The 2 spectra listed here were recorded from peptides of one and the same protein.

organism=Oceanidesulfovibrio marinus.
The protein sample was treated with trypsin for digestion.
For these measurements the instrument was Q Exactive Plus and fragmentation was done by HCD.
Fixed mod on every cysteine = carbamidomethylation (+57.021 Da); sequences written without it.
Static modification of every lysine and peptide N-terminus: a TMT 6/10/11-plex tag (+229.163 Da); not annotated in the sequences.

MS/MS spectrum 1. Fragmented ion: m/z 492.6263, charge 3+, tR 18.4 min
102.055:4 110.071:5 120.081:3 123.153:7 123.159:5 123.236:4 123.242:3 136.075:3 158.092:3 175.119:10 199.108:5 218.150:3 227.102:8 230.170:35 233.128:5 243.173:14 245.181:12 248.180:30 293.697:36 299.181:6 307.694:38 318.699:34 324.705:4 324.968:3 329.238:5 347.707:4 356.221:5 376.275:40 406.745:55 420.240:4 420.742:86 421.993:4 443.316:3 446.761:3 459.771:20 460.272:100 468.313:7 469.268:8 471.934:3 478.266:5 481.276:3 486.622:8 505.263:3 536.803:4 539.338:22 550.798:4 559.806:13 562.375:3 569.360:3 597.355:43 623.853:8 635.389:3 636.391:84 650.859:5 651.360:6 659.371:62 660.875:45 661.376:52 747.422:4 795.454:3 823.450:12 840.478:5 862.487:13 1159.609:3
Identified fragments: 376.275: y1+ +K, 539.338: y2+ +Y, 636.391: y3+ +P, 318.699: y3++, 862.487: y5+ +PE, 329.238: b1+ +V, 243.173: b2++ +R, 307.694: b3++ +E, 356.221: b4++ +P, 840.478: b5+ +E, 420.742: b5++, 469.268: b6++ +P, 550.798: b7++ +Y, 747.422: y4-H2O+, 468.313: b2-NH3+, 597.355: b3-NH3+, 299.181: b3-NH3++, 347.707: b4-NH3++, 823.450: b5-NH3+, 486.622: prec-H2O+++, 199.108: internal-EP-CO, 227.102: internal-EP, 102.055: imm(E), 136.075: imm(Y), 230.170: intact tag
Peptide candidates:
- VREPEPYK (prob. 0.99)

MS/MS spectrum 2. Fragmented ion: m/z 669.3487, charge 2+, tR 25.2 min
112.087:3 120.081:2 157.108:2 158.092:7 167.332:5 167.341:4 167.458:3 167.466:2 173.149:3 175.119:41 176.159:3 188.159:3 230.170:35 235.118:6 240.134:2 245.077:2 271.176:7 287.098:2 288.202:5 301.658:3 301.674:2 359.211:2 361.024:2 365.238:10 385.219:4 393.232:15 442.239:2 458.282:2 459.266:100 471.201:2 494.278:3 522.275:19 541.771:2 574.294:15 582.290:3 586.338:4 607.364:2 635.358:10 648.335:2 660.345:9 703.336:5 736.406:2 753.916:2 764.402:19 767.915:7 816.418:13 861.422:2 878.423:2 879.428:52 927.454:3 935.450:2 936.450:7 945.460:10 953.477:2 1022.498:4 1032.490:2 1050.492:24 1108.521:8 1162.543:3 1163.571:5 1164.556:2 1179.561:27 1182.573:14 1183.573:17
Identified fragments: 175.119: y1+ +R, 288.202: y2+ +I, 459.266: y4+ +GN, 574.294: y5+ +D, 703.336: y6+ +E, 816.418: y7+ +L, 945.460: y8+ +E, 393.232: b1+ +Y, 522.275: b2+ +E, 635.358: b3+ +L, 764.402: b4+ +E, 879.428: b5+ +D, 936.450: b6+ +G, 1050.492: b7+ +N, 1163.571: b8+ +I, 157.108: y1-H2O+, 158.092: y1-NH3+, 271.176: y2-NH3+, 385.219: y3-NH3+, 442.239: y4-NH3+, 927.454: y8-H2O+, 861.422: b5-H2O+, 1032.490: b7-H2O+, 365.238: a1+, 494.278: a2+, 607.364: a3+, 736.406: a4+, 1022.498: a7+, 660.345: prec-H2O++, 245.077: internal-ED, 287.098: internal-DGN, 112.087: imm(R-NH3), 230.170: intact tag
Peptide candidates:
- YELEDGNIR (prob. 0.99)

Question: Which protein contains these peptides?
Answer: Large ribosomal subunit protein uL6 (rplF, A0A6P1ZCN2).

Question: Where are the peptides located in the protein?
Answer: YELEDGNIR (43-51), VREPEPYK (150-157).

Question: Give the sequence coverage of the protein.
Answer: Residue count: 17 covered of 178 total (10%).